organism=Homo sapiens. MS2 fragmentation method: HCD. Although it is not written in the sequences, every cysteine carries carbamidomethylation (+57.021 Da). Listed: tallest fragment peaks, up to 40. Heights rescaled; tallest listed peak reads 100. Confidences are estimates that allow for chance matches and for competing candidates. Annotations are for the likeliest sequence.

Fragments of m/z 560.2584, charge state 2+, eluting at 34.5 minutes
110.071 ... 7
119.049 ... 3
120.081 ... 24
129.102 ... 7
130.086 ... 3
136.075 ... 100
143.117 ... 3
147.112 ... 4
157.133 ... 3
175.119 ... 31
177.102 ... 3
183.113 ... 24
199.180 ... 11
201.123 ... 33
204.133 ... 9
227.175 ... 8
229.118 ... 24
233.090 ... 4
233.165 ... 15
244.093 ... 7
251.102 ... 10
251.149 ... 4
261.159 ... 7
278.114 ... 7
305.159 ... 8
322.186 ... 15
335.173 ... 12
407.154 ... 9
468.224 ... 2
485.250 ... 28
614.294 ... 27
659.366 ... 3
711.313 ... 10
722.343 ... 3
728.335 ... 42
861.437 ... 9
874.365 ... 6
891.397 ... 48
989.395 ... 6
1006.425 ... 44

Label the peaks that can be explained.
175.119 is y1+, 322.186 is y2+, 485.250 is y3+, 614.294 is y4+, 728.335 is y5+, 891.397 is y6+, 1006.425 is y7+, 229.118 is b2+, 305.159 is y2-NH3+, 468.224 is y3-NH3+, 711.313 is y5-NH3+, 874.365 is y6-NH3+, 989.395 is y7-NH3+, 201.123 is a2+, 244.093 is int(NE), 278.114 is int(YN), 407.154 is int(YNE), 120.081 is imm. F, 136.075 is imm. Y

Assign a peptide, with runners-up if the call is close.
LDYNEYFR (prob. 99%)